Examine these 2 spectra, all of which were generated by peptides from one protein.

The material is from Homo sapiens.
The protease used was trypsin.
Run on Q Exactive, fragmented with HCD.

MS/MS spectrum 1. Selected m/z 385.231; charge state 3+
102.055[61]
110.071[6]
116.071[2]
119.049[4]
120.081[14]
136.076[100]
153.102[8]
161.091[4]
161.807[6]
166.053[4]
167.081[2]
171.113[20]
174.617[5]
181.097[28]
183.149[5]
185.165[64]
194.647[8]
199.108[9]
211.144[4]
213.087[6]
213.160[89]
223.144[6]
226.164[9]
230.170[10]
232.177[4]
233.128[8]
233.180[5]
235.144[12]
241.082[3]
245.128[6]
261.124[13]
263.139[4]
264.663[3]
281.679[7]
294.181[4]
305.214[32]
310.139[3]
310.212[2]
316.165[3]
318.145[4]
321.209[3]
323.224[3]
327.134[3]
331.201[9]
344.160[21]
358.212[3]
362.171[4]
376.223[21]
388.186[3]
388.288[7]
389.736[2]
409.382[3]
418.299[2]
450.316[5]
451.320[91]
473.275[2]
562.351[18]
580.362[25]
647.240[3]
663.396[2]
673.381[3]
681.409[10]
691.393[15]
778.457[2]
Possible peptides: {"IVYPTEK[TMTpro]": "high"}
Peaks accounted for: y1 +K[TMTpro] (451.320), y1²⁺ (226.164), y2 +E (580.362), y3 +T (681.409), y4 +P (778.457), y4²⁺ (389.736), b2 +IV (213.160), b3 +Y (376.223), b4 +P (473.275), y2-H2O (562.351), y2-H2O²⁺ (281.679), y3-H2O (663.396), b3-H2O (358.212), a2 (185.165), internal PT-CO (171.113), internal PT-H2O (181.097), internal PT (199.108), internal YP-CO (233.128), internal VY-CO (235.144), internal YP (261.124), internal VY (263.139), internal YPT-H2O (344.160), internal YPT (362.171), Imm-E (102.055), Imm-Y (136.076), intact tag (305.214)

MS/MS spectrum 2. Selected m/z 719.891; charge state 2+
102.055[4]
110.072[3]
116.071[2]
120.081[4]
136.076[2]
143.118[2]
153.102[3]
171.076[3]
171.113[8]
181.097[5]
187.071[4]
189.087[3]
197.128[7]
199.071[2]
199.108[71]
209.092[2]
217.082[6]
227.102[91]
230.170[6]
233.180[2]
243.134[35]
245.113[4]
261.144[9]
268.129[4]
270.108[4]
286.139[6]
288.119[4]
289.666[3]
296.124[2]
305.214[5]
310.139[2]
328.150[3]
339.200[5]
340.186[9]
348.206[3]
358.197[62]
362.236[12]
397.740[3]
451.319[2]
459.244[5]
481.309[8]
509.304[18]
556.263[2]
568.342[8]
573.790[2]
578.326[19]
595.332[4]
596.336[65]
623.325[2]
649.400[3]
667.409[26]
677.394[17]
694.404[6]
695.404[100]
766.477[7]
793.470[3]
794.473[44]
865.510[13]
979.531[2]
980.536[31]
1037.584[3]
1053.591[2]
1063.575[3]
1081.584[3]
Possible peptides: {"[TMTpro]-GFSVVADTPEL": "very high"}
Peaks accounted for: y2 +EL (261.144), y3 +P (358.197), y4 +T (459.244), b1 +[TMTpro]-G (362.236), b2 +F (509.304), b3 +S (596.336), b4 +V (695.404), b5 +V (794.473), b6 +A (865.510), b7 +D (980.536), b8 +T (1081.584), y2-H2O (243.134), y3-H2O (340.186), y5-H2O (556.263), b3-H2O (578.326), b4-H2O (677.394), b8-H2O (1063.575), a2 (481.309), a3 (568.342), a4 (667.409), a5 (766.477), a8 (1053.591), internal VA-CO (143.118), internal VA (171.113), internal TP-H2O (181.097), internal AD (187.071), internal DT-CO (189.087), internal DT-H2O (199.071), internal TP (199.108), internal PE-H2O (209.092), internal DT (217.082), internal PE (227.102), internal ADT-H2O (270.108), internal VAD (286.139), internal ADT (288.119), internal TPE-H2O (310.139), internal TPE (328.150), Imm-E (102.055), Imm-F (120.081), intact tag (305.214)

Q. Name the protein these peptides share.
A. LIM and SH3 domain protein 1 (LASP1, Q14847).

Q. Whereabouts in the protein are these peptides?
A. IVYPTEK (11-17), GFSVVADTPEL (97-107).

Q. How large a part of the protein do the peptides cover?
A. They cover 7% of the protein, 18 of its 261 residues.